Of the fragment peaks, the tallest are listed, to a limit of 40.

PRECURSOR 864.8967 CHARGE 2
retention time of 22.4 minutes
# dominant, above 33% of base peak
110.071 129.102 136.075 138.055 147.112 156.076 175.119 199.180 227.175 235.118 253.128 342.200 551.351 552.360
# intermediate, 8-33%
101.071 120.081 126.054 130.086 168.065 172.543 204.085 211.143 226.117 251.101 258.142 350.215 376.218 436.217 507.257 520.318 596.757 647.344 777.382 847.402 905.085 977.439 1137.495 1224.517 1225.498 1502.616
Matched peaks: 147.11 [y1 +K], 376.22 [y3 +TQ], 647.34 [y5 +RD], 1137.50 [y9], 1224.52 [y10 +S], 1502.62 [y12 +DY], 227.18 [b2 +IL], 342.20 [b3 +D], 129.10 [y1-H2O], 130.09 [y1-NH3], 258.14 [y2-NH3], 199.18 [a2], 101.07 [imm(Q)], 136.08 [imm(Y)]
Top candidate: ILDYSC(cam)SQDRDTQK (high)
Formula: C70H113N21O28S
Calculated monoisotopic mass: 1727.7785 Da
Precursor mass error: +0.2 ppm
Matched intensity: 43%
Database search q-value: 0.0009
Protein: Ubiquitin carboxyl-terminal hydrolase 9X (USP9X, Q93008)
Organism: Homo sapiens

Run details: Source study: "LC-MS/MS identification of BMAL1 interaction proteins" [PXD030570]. Origin (species): Homo sapiens. The enzyme used for digestion was trypsin. Data were collected with HCD fragmentation on Q Exactive.